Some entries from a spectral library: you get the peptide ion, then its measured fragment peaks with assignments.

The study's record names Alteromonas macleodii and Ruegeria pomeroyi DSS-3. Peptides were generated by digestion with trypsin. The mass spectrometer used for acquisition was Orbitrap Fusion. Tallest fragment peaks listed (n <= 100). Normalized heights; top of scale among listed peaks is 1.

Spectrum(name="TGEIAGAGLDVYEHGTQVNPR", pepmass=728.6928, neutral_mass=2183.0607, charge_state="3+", ms2=[(155.081, 0.02), (157.133, 0.03, "int IA-CO"), (159.076, 0.50, "b2"), (171.112, 0.03, "int GL"), (173.092, 0.03), (175.119, 0.04, "y1"), (185.128, 0.04, "int IA"), (186.087, 0.04, "int GAG"), (187.071, 0.15, "int GE"), (187.107, 0.02), (197.128, 0.11), (212.102, 0.04, "int NP"), (215.138, 0.10, "int EI-CO"), (230.113, 0.02, "int TQ"), (242.149, 0.04, "int IAG"), (243.133, 0.09, "int EI"), (254.148, 0.03), (255.145, 0.07, "y2-NH3"), (257.124, 0.05, "int AGAG"), (260.124, 0.09, "a3"), (270.108, 0.09, "b3-H2O"), (271.176, 0.05), (272.171, 0.19, "y2"), (286.139, 0.10, "int GLD"), (287.139, 0.02), (288.118, 1.00, "b3"), (296.160, 0.02), (299.170, 0.03, "int GAGL"), (300.154, 0.10, "int GEI"), (314.134, 0.10), (325.186, 0.03), (331.161, 0.02), (341.145, 0.04), (342.212, 0.07), (353.181, 0.02), (355.197, 0.04), (357.176, 0.04, "int AGLD"), (359.155, 0.11), (368.193, 0.03), (369.186, 0.04, "y3-NH3"), (370.209, 0.03), (371.191, 0.02, "int GEIA"), (373.207, 0.09, "a4"), (383.190, 0.04, "b4-H2O"), (385.208, 0.03, "int GLDV"), (386.213, 0.15, "y3"), (396.185, 0.04), (401.202, 0.11, "b4"), (411.224, 0.02), (414.197, 0.06), (416.175, 0.02), (426.235, 0.03), (427.218, 0.03), (430.171, 0.02, "int YEH"), (444.244, 0.04, "a5"), (454.230, 0.05, "b5-H2O"), (454.737, 0.10, "y8²⁺"), (467.220, 0.04), (468.239, 0.02), (472.240, 0.04, "b5"), (485.228, 0.03), (485.292, 0.07), (495.258, 0.02), (510.255, 0.02, "y9-H2O²⁺"), (511.250, 0.02, "b6-H2O"), (513.265, 0.04), (556.308, 0.02), (584.303, 0.03), (600.790, 0.07, "y10²⁺"), (613.341, 0.06, "y5"), (650.324, 0.10, "y11²⁺"), (707.837, 0.09, "y12²⁺"), (714.387, 0.08, "y6"), (764.380, 0.04, "y13²⁺"), (764.880, 0.04, "y13²⁺ iso1"), (771.409, 0.43, "y7"), (792.889, 0.18, "y14²⁺"), (828.409, 0.08, "y15²⁺"), (847.913, 0.03, "y16-H2O²⁺"), (848.416, 0.05, "y16-H2O²⁺ iso1"), (856.919, 0.33, "y16²⁺"), (883.433, 0.04, "y17-H2O²⁺"), (891.448, 0.02, "y8-NH3"), (892.438, 0.34, "y17²⁺"), (908.467, 0.43, "y8"), (914.434, 0.02), (942.431, 0.04), (948.978, 0.07, "y18²⁺"), (1013.468, 0.04), (1019.496, 0.02, "y9-H2O"), (1037.510, 0.29, "y9"), (1183.554, 0.02, "y10-NH3"), (1200.573, 0.40, "y10"), (1299.639, 0.11, "y11"), (1398.664, 0.02), (1414.669, 0.15, "y12"), (1441.665, 0.02), (1512.706, 0.02), (1513.709, 0.03), (1584.772, 0.02, "y14")])
Match probability: 99%

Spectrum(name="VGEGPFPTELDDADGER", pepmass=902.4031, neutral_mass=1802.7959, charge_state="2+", ms2=[(155.081, 0.10, "int GP"), (157.097, 0.04, "b2"), (171.113, 0.03, "int PT-CO"), (172.107, 0.03), (175.119, 0.09, "y1"), (182.128, 0.02), (183.113, 0.04), (187.071, 0.05, "int GE"), (197.128, 0.01), (199.107, 0.04, "int PT"), (200.139, 0.09), (210.123, 0.04), (217.133, 0.14, "int PF-CO"), (228.134, 0.14), (231.097, 0.02, "int TE"), (244.092, 0.08, "int GEG"), (245.128, 0.08, "int PF"), (259.145, 0.02), (262.154, 0.02), (266.113, 0.05, "int EGP-H2O"), (274.155, 0.03), (284.124, 0.02, "int EGP"), (286.140, 0.01, "b3"), (296.123, 0.02), (298.139, 0.02), (302.149, 0.07, "int GPF"), (310.139, 0.02, "int PTE-H2O"), (314.134, 0.03), (319.175, 0.02), (323.208, 0.03), (326.143, 0.01), (328.149, 0.03, "int PTE"), (337.186, 0.01), (341.217, 0.04), (343.162, 0.03, "b4"), (344.194, 0.02), (346.139, 0.01), (361.182, 0.34, "y3"), (361.219, 0.02), (373.222, 0.02), (385.186, 0.06), (388.186, 0.03), (401.216, 0.02), (403.198, 0.02), (413.182, 0.03), (441.234, 0.02, "int PTEL"), (442.206, 0.03), (445.206, 0.06), (460.218, 0.03), (470.202, 0.04), (475.288, 0.01), (476.208, 0.02, "y4"), (484.257, 0.04), (485.242, 0.01), (488.211, 0.04), (514.269, 0.02), (524.250, 0.01), (541.277, 0.06), (542.265, 0.03), (547.246, 0.16, "y5"), (556.260, 0.02, "int PTELD"), (559.286, 0.07, "a6"), (569.271, 0.06, "b6-H2O"), (587.282, 0.05, "b6"), (600.259, 0.03, "y11-H2O²⁺"), (609.266, 0.21, "y11²⁺"), (662.272, 0.13, "y6"), (671.289, 0.01, "int PTELDD"), (682.801, 0.03, "y12²⁺"), (730.835, 0.02), (731.329, 0.05, "y13²⁺"), (759.433, 0.02), (759.835, 0.04, "y14²⁺"), (777.299, 0.11, "y7"), (821.365, 0.03), (853.367, 0.01), (857.365, 0.02), (874.461, 0.03), (890.383, 0.13, "y8"), (893.396, 0.02, "precursor-H2O²⁺"), (893.892, 0.02, "precursor-NH3²⁺"), (945.493, 0.04), (946.499, 0.04), (1001.418, 0.02, "y9-H2O"), (1019.423, 0.11, "y9"), (1058.579, 0.02), (1059.584, 0.02), (1120.470, 0.11, "y10"), (1146.525, 0.06), (1147.529, 0.12), (1199.516, 0.07, "y11-H2O"), (1201.497, 0.01), (1217.525, 1.00, "y11"), (1363.605, 0.01), (1364.592, 0.09, "y12"), (1444.664, 0.01), (1459.662, 0.03), (1460.655, 0.10), (1461.651, 0.19, "y13"), (1518.675, 0.04, "y14")])
Match probability: 99%

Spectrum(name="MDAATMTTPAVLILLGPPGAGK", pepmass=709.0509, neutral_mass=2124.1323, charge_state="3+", ms2=[(155.081, 0.10, "int GP"), (169.097, 0.09, "int PA"), (173.092, 0.02, "int AT"), (175.119, 0.03), (183.149, 0.07), (185.165, 0.02), (187.071, 0.02, "int DA"), (199.107, 0.02, "int TP"), (199.181, 0.10, "int LI-CO"), (201.069, 0.01), (201.123, 0.04), (204.134, 0.06, "y2"), (211.144, 0.07), (215.139, 0.02), (219.079, 0.03, "a2"), (221.128, 0.12), (226.118, 0.03, "int PGA"), (227.175, 0.08, "int LI"), (229.118, 0.04), (234.123, 0.04), (247.074, 0.18, "b2"), (249.123, 0.03), (252.134, 0.04, "int GPP"), (258.108, 0.03, "int DAA"), (268.165, 0.10, "int PAV"), (275.172, 0.04, "y3"), (283.140, 0.05, "int PGAG"), (284.196, 0.02, "int AVL"), (294.180, 0.02), (295.176, 0.02), (301.150, 0.03), (309.156, 0.03, "int GPPG"), (316.132, 0.01), (318.111, 0.21, "b3"), (323.170, 0.04, "int PPGA"), (332.191, 0.04, "y4"), (341.145, 0.03), (343.209, 0.13), (352.199, 0.04), (353.255, 0.02), (361.155, 0.02, "a4"), (364.151, 0.09), (369.213, 0.02, "int TPAV"), (380.192, 0.14, "int PPGAG"), (381.249, 0.08, "int PAVL"), (389.147, 0.06, "b4"), (390.155, 0.01), (398.203, 0.10), (411.233, 0.05), (429.245, 0.22, "y5"), (437.213, 0.04), (460.695, 0.03), (472.186, 0.07, "b5-H2O"), (490.192, 0.04, "b5"), (493.276, 0.03), (494.334, 0.05, "int PAVLI"), (496.215, 0.04), (508.286, 0.08), (526.298, 0.75, "y6"), (545.747, 0.07), (565.311, 0.08), (583.319, 1.00, "y7"), (585.333, 0.05), (593.285, 0.02), (595.296, 0.03), (602.291, 0.04), (602.792, 0.04), (607.419, 0.04, "int PAVLIL"), (621.237, 0.03, "b6"), (626.254, 0.02), (656.274, 0.03), (674.283, 0.03), (679.350, 0.03), (696.404, 0.34, "y8"), (704.271, 0.03, "b7-H2O"), (722.283, 0.02, "b7"), (779.412, 0.02), (787.306, 0.06), (788.321, 0.02), (805.324, 0.09, "b8-H2O"), (809.487, 0.19, "y9"), (811.488, 0.02), (823.329, 0.05, "b8"), (850.452, 0.02), (891.948, 0.04), (922.573, 0.07, "y10"), (944.476, 0.03), (973.419, 0.03, "b10-H2O"), (989.479, 0.02), (991.422, 0.07, "b10"), (1035.656, 0.03, "y11"), (1039.501, 0.02), (1054.481, 0.03), (1072.478, 0.08, "b11-H2O"), (1090.485, 0.09, "b11"), (1167.557, 0.03), (1185.562, 0.06, "b12-H2O"), (1203.572, 0.08, "b12"), (1220.651, 0.04), (1357.695, 0.02)])
Match probability: 99%